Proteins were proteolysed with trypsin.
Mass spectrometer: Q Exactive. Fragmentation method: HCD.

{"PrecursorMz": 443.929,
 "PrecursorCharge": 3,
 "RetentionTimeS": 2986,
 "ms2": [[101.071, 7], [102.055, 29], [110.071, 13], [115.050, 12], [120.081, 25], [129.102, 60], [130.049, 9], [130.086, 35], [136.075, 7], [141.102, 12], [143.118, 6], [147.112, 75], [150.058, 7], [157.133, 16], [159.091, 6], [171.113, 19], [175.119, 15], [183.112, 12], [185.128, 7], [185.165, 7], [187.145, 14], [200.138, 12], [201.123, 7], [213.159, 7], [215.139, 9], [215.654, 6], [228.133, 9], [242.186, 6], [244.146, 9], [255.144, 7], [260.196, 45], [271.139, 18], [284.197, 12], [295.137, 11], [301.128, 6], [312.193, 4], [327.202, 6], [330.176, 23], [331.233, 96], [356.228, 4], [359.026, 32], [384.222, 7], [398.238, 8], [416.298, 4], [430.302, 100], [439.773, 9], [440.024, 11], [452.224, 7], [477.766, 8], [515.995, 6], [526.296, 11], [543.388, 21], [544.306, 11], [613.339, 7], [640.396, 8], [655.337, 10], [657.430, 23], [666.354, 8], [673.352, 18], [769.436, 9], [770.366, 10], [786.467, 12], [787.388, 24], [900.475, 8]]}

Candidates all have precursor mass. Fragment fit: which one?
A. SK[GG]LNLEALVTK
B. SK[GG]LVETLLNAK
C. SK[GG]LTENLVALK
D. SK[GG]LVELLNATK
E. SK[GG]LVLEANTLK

(C)
Matching the b and y ions to the spectrum gives 2 for A, 2 for B, 13 for C, 2 for D and 3 for E.

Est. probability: 0.99
Fragment annotation:
102.055  Imm-E
129.102  y_1-H2O
130.086  y_1-NH3
143.118  internal VA-CO
147.112  y_1
157.133  internal AL-CO
171.113  internal VA
185.128  internal AL
185.165  internal LV-CO
187.145  internal LT-CO
200.138  internal NL-CO
213.159  internal LV
215.139  internal LT
215.654  y_4²⁺
228.133  internal NL
242.186  y_2-H2O
260.196  y_2
284.197  internal LVA
327.202  internal NLV
330.176  b_2
331.233  y_3
356.228  internal K[GG]L
398.238  internal NLVA
430.302  y_4
526.296  b_4-H2O
543.388  y_5
544.306  b_4
640.396  y_6-NH3
655.337  b_5-H2O
657.430  y_6
673.352  b_5
769.436  y_7-NH3
770.366  b_6-NH3
786.467  y_7
787.388  b_6
900.475  b_7